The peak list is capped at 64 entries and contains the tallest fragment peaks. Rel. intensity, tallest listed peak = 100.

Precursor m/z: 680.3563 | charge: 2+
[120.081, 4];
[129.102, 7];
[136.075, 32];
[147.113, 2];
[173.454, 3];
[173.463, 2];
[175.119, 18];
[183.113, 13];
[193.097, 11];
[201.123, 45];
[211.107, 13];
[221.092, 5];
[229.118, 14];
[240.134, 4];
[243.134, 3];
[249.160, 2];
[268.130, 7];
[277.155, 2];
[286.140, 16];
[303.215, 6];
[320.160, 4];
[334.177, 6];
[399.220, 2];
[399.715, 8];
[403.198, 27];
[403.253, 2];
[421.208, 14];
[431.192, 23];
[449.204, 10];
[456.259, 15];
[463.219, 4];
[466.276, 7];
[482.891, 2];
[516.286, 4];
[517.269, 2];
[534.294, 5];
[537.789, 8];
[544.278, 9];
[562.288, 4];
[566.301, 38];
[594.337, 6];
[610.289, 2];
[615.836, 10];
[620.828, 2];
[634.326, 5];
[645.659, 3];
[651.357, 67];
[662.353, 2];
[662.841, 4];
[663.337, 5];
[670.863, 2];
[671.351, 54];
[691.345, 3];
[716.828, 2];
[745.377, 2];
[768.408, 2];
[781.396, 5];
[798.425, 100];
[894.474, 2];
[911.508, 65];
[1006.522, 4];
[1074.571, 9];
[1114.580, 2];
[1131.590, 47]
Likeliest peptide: EVGYLFGQYKR
Estimated confidence: 0.99
Other possibilities: nothing close
Mods: none | Chemical formula: C64H94N16O17 | Theoretical neutral mass: 1358.6983 Da | Mass error: -0.2 ppm | Cleavages seen: 10 of 10 | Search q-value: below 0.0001 | Neutral mass: 1358.698 Da | Residues whose order the peaks leave open: none
Assignments: 175.119 y1, 303.215 y2, 466.276 y3, 594.337 y4, 651.357 y5, 798.425 y6, 399.715 y6²⁺, 911.508 y7, 456.259 y7²⁺, 1074.571 y8, 537.789 y8²⁺, 1131.590 y9, 566.301 y9²⁺, 615.836 y10²⁺, 229.118 b2, 286.140 b3, 449.204 b4, 562.288 b5, 634.326 y5-NH3, 781.396 y6-NH3, 211.107 b2-H2O, 268.130 b3-H2O, 431.192 b4-H2O, 544.278 b5-H2O, 691.345 b6-H2O, 201.123 a2, 421.208 a4, 534.294 a5, 671.351 precursor-H2O²⁺, 193.097 internal-GY-CO, 221.092 internal-GY, 249.160 internal-YL-CO, 277.155 internal-YL, 320.160 internal-VGY, 334.177 internal-GYL, 120.081 Imm-F, 136.075 Imm-Y

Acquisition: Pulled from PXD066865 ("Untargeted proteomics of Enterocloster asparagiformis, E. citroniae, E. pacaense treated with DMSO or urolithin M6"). The sample: material: cell lysate; treatment: vehicle (DMSO); time: 4 h. For digestion, trypsin was used. Recorded on Orbitrap Fusion.